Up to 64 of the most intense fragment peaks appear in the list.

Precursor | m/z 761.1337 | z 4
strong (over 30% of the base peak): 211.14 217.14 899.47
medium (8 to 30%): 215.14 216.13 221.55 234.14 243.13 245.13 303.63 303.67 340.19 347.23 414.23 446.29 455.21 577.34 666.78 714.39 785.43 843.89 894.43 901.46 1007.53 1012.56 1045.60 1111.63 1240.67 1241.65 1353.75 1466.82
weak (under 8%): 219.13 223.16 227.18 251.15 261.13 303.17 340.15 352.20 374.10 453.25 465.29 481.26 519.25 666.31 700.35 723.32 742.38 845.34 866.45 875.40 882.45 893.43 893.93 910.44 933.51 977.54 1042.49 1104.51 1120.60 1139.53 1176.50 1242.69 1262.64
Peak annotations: 234.14 is y2, 347.23 is y3, 446.29 is y4, 577.34 is y5, 714.39 is y6, 785.43 is y7, 899.47 is y8, 1012.56 is y9, 1111.63 is y10, 1240.67 is y11, 414.23 is y11^3, 1353.75 is y12, 1466.82 is y13, 245.13 is b2, 216.13 is y2-18, 215.14 is y4-17^2, 882.45 is y8-17, 217.14 is a2, 211.14 is internal-PL, 223.16 is internal-HI-28, 227.18 is internal-IL, 243.13 is internal-LE, 251.15 is internal-HI, 340.19 is internal-PLE, 352.20 is internal-THI, 453.25 is internal-TTHI, 455.21 is internal-PLED, 481.26 is internal-HMVL
Possible peptides: {"IMPLEDM(+15.99)NEFTTHILEVINAHMVLSK": "likely", "IM(+15.99)PLEDMNEFTTHILEVINAHMVLSK": "long shot"}
The peaks do not settle the modification site.
Species: Homo sapiens; Neutral mass: 3040.506 Da

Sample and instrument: The study covers Caenorhabditis elegans and Homo sapiens. The peptides come from proteins digested with trypsin. MS instrument: Q Exactive HF | fragmentation: HCD.